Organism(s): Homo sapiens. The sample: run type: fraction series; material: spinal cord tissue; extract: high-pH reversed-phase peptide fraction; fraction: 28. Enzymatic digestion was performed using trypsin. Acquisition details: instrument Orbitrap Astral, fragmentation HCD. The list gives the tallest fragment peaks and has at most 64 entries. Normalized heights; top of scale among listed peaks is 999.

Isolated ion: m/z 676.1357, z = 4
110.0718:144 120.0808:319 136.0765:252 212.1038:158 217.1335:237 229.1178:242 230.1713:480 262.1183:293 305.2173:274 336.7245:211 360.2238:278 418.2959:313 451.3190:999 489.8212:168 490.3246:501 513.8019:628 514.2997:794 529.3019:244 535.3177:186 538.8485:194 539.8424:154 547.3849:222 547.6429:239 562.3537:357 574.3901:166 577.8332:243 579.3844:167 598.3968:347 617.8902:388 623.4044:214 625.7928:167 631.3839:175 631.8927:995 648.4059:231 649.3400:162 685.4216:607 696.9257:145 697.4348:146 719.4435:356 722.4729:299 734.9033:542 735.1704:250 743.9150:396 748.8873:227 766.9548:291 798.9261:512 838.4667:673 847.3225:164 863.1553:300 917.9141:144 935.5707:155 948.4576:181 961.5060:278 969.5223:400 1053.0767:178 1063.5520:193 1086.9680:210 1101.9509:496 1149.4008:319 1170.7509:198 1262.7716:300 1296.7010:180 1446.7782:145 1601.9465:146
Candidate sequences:
1) (+304.21)-LK(+304.21)EPWPNSDPPFSFK(+304.21) | almost certain
PTMs: a TMTpro tag on the N-terminus, a TMTpro tag on K2 and a TMTpro tag on K15
Molecular formula: C110[13C]21H196N22[15N]6O32
Monoisotopic mass: 2700.5097 Da
Protein match: Integrin beta-4 (ITGB4, P16144)
Taxon: Homo sapiens
Precursor neutral mass: 2700.514 Da
Residues the ladder does not order: K2-E3, P6-D9, P10-F12
Interpreted peaks:
110.0718 144 unknown
120.0808 319 imm(F)
136.0765 252 unknown
212.1038 158 unknown
217.1335 237 unknown
229.1178 242 unknown
230.1713 480 unknown
262.1183 293 unknown
305.2173 274 unknown
336.7245 211 unknown
360.2238 278 unknown
418.2959 313 b1+
451.3190 999 y1+
489.8212 168 unknown
490.3246 501 b3++
513.8019 628 y6++
514.2997 794 y6++ isotope
529.3019 244 unknown
535.3177 186 unknown
538.8485 194 b4++
539.8424 154 unknown
547.3849 222 unknown
547.6429 239 unknown
562.3537 357 unknown
574.3901 166 unknown
577.8332 243 unknown
579.3844 167 unknown
598.3968 347 y2+
617.8902 388 unknown
623.4044 214 unknown
625.7928 167 unknown
631.3839 175 unknown
631.8927 995 b5++
648.4059 231 unknown
649.3400 162 unknown
685.4216 607 y3+
696.9257 145 unknown
697.4348 146 unknown
719.4435 356 unknown
722.4729 299 unknown
734.9033 542 unknown
735.1704 250 unknown
743.9150 396 unknown
748.8873 227 unknown
766.9548 291 unknown
798.9261 512 unknown
838.4667 673 b9++
847.3225 164 unknown
863.1553 300 unknown
917.9141 144 unknown
935.5707 155 unknown
948.4576 181 unknown
961.5060 278 unknown
969.5223 400 unknown
1053.0767 178 unknown
1063.5520 193 unknown
1086.9680 210 unknown
1101.9509 496 unknown
1149.4008 319 unknown
1170.7509 198 unknown
1262.7716 300 b5+
1296.7010 180 unknown
1446.7782 145 unknown
1601.9465 146 unknown